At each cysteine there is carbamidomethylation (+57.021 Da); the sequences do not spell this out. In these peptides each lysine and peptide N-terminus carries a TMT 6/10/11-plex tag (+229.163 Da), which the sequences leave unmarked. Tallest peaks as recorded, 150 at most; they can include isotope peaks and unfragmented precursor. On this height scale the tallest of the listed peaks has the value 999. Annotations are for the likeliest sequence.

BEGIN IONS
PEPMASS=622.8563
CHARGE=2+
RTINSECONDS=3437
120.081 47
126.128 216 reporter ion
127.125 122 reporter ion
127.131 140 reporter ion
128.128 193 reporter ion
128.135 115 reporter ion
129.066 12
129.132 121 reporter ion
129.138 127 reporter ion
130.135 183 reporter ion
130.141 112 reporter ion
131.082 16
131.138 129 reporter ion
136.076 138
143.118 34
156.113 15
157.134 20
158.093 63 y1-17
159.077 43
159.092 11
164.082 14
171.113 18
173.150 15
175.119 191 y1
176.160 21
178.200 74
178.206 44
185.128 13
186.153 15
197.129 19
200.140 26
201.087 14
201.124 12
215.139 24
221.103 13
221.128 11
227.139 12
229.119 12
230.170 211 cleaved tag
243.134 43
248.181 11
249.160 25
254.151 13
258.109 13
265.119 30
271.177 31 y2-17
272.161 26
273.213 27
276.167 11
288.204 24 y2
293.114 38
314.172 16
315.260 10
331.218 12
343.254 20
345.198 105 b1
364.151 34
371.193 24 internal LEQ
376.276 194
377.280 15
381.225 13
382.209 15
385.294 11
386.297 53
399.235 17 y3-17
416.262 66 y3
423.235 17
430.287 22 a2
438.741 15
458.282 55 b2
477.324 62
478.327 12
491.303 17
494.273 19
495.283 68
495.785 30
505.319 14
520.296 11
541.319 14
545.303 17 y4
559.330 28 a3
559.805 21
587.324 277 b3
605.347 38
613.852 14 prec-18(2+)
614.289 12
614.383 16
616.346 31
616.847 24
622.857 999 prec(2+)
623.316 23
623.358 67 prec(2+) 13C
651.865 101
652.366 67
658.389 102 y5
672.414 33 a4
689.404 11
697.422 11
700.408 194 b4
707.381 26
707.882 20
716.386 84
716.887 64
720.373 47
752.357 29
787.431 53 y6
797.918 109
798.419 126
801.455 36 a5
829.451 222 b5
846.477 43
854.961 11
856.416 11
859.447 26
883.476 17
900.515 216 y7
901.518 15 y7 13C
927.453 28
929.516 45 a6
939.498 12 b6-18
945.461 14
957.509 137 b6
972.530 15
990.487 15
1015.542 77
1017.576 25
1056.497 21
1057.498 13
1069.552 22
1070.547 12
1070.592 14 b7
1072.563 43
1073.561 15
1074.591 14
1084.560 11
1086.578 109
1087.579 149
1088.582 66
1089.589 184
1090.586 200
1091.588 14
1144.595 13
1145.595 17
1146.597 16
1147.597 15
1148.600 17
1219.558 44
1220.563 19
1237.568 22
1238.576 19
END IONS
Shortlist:
1. DLELEQLR | 99%
Monoisotopic mass: 1243.6975 Da | Explained intensity: 56% | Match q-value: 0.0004 | Protein match: GRIP and coiled-coil domain-containing protein 1 (Gcc1, Q9D4H2) | Observed mass: 1243.698 Da

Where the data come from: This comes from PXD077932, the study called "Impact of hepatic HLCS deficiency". Sample source (organism): Mus musculus. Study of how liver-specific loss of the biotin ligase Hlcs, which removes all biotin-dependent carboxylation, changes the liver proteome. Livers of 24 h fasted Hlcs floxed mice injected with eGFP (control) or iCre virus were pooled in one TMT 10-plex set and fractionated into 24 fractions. Experimental condition: run type: fraction series; material: liver; genotype: Hlcs floxed; time: 24 h fasted; tmt mix: eGFP-injected control and iCre-injected Hlcs liver knockout; fraction: 21. Proteolysis: trypsin. Instrument: Orbitrap Fusion Lumos, HCD.